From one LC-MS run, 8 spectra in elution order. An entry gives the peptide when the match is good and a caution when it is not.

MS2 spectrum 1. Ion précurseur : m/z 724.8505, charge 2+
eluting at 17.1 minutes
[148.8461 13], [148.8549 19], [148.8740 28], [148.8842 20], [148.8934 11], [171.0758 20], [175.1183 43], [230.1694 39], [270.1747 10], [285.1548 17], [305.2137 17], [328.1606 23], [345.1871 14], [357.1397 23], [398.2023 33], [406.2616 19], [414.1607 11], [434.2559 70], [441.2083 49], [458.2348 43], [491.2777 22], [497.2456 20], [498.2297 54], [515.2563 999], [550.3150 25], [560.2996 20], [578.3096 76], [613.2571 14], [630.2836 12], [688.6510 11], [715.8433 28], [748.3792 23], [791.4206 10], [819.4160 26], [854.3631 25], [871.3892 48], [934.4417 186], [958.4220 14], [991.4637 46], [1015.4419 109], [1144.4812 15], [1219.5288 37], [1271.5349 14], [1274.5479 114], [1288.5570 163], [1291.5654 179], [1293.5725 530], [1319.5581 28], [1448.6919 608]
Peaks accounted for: y1 = 175.1183 | y3 = 345.1871 | y4 = 458.2348 | y5 = 515.2563 | y6 = 630.2836 | y9 = 871.3892 | y10 = 958.4220 | y11 = 1015.4419 | b1 = 434.2559 | b2 = 491.2777 | b3 = 578.3096 | b5 = 748.3792 | b6 = 819.4160 | b7 = 934.4417 | b8 = 991.4637 | y3-NH3 = 328.1606 | y4-NH3 = 441.2083 | y5-NH3 = 498.2297 | y6-NH3 = 613.2571 | y9-NH3 = 854.3631 | b3-H2O = 560.2996 | a1 = 406.2616 | a3 = 550.3150 | a6 = 791.4206 | precursor-H2O²⁺ = 715.8433 | precursor = 1448.6919 | int(P(ox)G) = 171.0758 | int(P(ox)GAD) = 357.1397 | int(P(ox)GADG) = 414.1607 | cleaved tag = 305.2137
Peptide call: (tmtpro)-EGSP(ox)GADGP(ox)P(ox)GR
Confidence in the match: 75%
Alternative assignments: anything else, probability 25%

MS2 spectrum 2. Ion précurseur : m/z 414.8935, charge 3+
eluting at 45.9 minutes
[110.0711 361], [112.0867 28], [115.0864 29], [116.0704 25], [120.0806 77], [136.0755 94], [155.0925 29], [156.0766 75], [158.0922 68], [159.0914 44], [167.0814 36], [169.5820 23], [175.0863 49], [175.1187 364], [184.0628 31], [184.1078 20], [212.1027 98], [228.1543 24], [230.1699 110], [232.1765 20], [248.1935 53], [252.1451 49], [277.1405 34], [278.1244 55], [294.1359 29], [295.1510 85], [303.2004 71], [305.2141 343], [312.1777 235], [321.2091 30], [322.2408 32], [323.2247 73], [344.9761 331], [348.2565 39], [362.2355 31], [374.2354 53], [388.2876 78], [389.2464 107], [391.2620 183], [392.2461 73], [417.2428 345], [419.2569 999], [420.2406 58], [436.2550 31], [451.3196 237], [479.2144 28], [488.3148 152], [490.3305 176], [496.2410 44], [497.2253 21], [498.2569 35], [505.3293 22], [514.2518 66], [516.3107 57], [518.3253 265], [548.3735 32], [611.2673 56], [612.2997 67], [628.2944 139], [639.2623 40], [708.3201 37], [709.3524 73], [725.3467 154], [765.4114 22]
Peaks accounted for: y1 = 175.1187 | y2 = 312.1777 | y3 = 514.2518 | y4 = 628.2944 | y5 = 725.3467 | b1 = 419.2569 | b2 = 518.3253 | y1-NH3 = 158.0922 | y2-NH3 = 295.1510 | y3-H2O = 496.2410 | y3-NH3 = 497.2253 | y4-NH3 = 611.2673 | y5-NH3 = 708.3201 | a1 = 391.2620 | a2 = 490.3305 | int(PN-CO) = 184.1078 | int(PN) = 212.1027 | Imm-H = 110.0711 | Imm-R-NH3 = 112.0867 | Imm-W = 159.0914 | cleaved tag = 305.2141
Peptide call: (tmtpro)-NVPNW(ox)HR
Confidence in the match: 75%
Alternative assignments: anything else, probability 25%

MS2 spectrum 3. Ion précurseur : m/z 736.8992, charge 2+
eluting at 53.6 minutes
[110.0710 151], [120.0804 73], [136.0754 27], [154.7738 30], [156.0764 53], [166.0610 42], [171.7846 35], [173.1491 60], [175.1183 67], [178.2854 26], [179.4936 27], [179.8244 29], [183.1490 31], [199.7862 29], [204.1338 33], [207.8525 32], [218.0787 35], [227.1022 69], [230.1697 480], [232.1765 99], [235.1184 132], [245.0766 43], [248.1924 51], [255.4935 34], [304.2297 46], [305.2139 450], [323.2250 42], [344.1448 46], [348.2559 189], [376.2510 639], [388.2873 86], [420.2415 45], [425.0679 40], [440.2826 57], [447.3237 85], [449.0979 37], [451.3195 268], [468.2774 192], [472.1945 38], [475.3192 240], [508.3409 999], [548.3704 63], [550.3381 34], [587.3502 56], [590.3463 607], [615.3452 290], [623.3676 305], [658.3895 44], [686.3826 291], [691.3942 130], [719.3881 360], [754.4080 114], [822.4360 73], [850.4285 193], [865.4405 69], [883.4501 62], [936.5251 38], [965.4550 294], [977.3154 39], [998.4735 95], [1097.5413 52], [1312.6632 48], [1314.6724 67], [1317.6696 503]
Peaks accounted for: y1 = 451.3195 | y2 = 508.3409 | y3 = 623.3676 | y4 = 754.4080 | y5 = 883.4501 | y6 = 998.4735 | y7 = 1097.5413 | b1 = 376.2510 | b2 = 475.3192 | b3 = 590.3463 | b4 = 719.3881 | b5 = 850.4285 | b6 = 965.4550 | y5-H2O = 865.4405 | a1 = 348.2559 | a2 = 447.3237 | a4 = 691.3942 | a5 = 822.4360 | int(DE) = 245.0766 | int(VDE) = 344.1448 | cleaved tag = 305.2139
Peptide call: (tmtpro)-AVDEMN(deam)GK(tmtpro)
Confidence in the match: 99%
Alternative assignments: n/a
Residues whose order the peaks leave open: none

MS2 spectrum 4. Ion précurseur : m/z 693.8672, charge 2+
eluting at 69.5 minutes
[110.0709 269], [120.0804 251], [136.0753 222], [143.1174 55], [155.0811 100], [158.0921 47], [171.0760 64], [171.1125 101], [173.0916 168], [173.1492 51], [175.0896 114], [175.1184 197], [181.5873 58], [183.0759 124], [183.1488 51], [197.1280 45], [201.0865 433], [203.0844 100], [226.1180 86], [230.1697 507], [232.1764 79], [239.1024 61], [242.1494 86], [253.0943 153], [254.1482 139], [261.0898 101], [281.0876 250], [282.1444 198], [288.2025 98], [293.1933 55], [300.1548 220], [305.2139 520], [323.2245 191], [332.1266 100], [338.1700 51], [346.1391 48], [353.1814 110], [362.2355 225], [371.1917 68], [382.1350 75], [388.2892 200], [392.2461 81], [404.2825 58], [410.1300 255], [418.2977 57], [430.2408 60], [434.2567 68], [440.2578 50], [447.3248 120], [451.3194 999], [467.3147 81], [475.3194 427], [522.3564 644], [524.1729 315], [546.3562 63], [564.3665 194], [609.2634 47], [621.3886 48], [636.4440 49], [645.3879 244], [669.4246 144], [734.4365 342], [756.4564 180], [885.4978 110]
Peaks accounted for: y1 = 451.3194 | y2 = 522.3564 | y3 = 669.4246 | y4 = 756.4564 | y5 = 885.4978 | b2 = 201.0865 | b3 = 300.1548 | b4 = 371.1917 | b2-H2O = 183.0759 | b3-H2O = 282.1444 | b4-H2O = 353.1814 | a2 = 173.0916 | int(AVA) = 242.1494 | int(AME) = 332.1266 | Imm-F = 120.0804 | cleaved tag = 305.2139
Peptide call: EAVAMESFAK(tmtpro)
Confidence in the match: 99%
Alternative assignments: n/a
Residues whose order the peaks leave open: E1-A2

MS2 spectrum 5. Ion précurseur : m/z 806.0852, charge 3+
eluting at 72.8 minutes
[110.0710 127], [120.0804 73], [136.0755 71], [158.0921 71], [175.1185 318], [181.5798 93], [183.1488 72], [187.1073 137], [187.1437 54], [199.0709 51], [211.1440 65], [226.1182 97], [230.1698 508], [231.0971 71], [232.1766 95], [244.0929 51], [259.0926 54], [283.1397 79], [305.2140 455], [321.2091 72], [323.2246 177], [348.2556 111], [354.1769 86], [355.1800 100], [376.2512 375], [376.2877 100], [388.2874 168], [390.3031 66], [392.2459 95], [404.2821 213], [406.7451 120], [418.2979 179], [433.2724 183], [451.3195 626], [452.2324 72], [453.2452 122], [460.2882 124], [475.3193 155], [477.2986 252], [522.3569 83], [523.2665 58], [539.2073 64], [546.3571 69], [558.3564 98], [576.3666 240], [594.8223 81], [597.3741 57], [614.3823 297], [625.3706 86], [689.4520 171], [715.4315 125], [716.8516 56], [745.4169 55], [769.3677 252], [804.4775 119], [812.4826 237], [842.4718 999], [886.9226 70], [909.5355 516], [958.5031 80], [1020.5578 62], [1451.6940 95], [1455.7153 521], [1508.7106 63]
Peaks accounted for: y1 = 451.3195 | y2 = 614.3823 | y3 = 715.4315 | y4 = 812.4826 | y4²⁺ = 406.7451 | y5 = 909.5355 | b1 = 404.2821 | b2 = 475.3193 | b3 = 576.3666 | b4 = 689.4520 | b5 = 804.4775 | b7 = 1020.5578 | y10-NH3 = 1508.7106 | b3-H2O = 558.3564 | a1 = 376.2877 | Imm-Y = 136.0755 | cleaved tag = 305.2140
Peptide call: (tmtpro)-VATLN(deam)SEEENDPPTYK(tmtpro)
Confidence in the match: 98%
Alternative assignments: n/a
Residues whose order the peaks leave open: S6-E7, E8-D11

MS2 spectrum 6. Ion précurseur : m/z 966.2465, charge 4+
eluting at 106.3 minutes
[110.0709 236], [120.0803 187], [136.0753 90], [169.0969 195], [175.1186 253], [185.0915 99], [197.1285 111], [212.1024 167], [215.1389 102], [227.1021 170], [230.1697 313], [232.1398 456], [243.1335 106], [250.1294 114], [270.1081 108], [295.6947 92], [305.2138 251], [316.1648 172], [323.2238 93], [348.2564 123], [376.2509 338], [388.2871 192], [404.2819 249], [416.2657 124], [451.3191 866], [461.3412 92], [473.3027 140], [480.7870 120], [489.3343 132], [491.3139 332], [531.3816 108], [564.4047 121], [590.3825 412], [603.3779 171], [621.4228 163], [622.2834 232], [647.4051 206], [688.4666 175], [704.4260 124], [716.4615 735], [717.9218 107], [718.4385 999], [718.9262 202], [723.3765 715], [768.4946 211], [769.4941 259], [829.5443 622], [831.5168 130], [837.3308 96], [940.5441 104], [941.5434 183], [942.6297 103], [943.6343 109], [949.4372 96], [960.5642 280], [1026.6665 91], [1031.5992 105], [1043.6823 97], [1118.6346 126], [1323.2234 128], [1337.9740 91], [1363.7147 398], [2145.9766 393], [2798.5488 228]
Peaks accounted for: y1 = 175.1186 | y2 = 232.1398 | y7 = 837.3308 | y15 = 2145.9766 | b1 = 404.2819 | b2 = 491.3139 | b3 = 590.3825 | b4 = 718.4385 | b5 = 831.5168 | b6 = 960.5642 | b7 = 1031.5992 | b8 = 1118.6346 | b2-H2O = 473.3027 | int(PAF) = 316.1648 | Imm-F = 120.0803 | Imm-Y = 136.0753 | cleaved tag = 305.2138
Peptide call: (tmtpro)-VSVQLEASPAFLAVPEK(tmtpro)EQETYC(cam)IC(cam)GN(deam)GR
Confidence in the match: 90%
Alternative assignments: n/a
Residues whose order the peaks leave open: P9-V14, P15-Y22, C23-N27

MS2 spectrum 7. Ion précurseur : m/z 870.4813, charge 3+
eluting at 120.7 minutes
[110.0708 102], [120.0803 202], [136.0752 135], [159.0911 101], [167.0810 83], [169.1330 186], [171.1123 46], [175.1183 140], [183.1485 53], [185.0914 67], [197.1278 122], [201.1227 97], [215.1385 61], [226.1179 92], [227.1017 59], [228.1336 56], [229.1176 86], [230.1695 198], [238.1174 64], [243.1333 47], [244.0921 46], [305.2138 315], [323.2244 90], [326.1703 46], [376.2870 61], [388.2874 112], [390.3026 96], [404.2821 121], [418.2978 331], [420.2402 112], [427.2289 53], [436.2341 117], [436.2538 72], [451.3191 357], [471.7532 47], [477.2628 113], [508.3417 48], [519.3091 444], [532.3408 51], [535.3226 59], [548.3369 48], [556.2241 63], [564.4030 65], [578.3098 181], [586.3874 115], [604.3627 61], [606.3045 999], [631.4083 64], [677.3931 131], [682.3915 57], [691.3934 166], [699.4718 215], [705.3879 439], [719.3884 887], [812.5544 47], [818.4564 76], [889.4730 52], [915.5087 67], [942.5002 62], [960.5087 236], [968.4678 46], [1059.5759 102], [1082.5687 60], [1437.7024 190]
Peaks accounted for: y1 = 175.1183 | y8 = 968.4678 | b1 = 418.2978 | b3 = 586.3874 | b4 = 699.4718 | b5 = 812.5544 | a1 = 390.3026 | Imm-Y = 136.0752 | cleaved tag = 305.2138
Peptide call: (tmtpro)-IPALLNTQPM(ox)LQLEYTATDR with an M+1 precursor
Confidence in the match: 35%
Alternative assignments: anything else, probability 65%

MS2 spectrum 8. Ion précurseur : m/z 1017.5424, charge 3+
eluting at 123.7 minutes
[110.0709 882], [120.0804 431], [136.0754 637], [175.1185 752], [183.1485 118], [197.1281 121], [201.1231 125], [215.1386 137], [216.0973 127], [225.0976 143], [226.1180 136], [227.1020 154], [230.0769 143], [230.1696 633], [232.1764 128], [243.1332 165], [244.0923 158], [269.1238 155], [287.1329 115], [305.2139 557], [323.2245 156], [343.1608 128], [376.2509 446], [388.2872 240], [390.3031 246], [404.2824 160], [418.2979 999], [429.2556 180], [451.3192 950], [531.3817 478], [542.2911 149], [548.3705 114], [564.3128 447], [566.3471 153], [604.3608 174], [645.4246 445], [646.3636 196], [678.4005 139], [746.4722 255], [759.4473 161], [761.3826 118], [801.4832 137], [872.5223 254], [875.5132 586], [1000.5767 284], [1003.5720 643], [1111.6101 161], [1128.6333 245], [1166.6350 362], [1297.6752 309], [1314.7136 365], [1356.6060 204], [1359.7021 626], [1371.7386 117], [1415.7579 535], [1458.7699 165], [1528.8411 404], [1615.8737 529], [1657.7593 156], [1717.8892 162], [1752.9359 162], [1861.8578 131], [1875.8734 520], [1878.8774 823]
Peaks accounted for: y1 = 175.1185 | y7 = 801.4832 | y8 = 872.5223 | y9 = 1000.5767 | y10 = 1128.6333 | y11 = 1314.7136 | y12 = 1415.7579 | y13 = 1528.8411 | y14 = 1615.8737 | y15 = 1752.9359 | b1 = 418.2979 | b2 = 531.3817 | b3 = 645.4246 | b4 = 746.4722 | b5 = 875.5132 | b6 = 1003.5720 | b7 = 1166.6350 | b8 = 1297.6752 | b10²⁺ = 761.3826 | y2-NH3 = 287.1329 | y10-NH3 = 1111.6101 | b12-H2O = 1717.8892 | a1 = 390.3031 | int(LT-H2O) = 197.1281 | int(SL) = 201.1231 | int(LT) = 215.1386 | int(NT) = 216.0973 | int(HS) = 225.0976 | int(LE) = 243.1332 | Imm-H = 110.0709 | Imm-Y = 136.0754 | cleaved tag = 305.2139
Peptide call: (tmtpro)-IINTEQYMHSLTWQQALTGLLER with an M+1 precursor
Confidence in the match: 99%
Alternative assignments: n/a
Residues whose order the peaks leave open: L17-E22

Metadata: Sample: Mus musculus. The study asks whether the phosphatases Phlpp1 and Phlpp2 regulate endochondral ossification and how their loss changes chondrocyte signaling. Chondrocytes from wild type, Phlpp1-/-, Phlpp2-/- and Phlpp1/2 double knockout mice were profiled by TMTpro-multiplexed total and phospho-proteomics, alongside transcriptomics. Recorded for this sample: material: chondrocytes; extract: total protein (unenriched); fraction: 05. Proteins were proteolysed with trypsin. MS used: Orbitrap Fusion Lumos.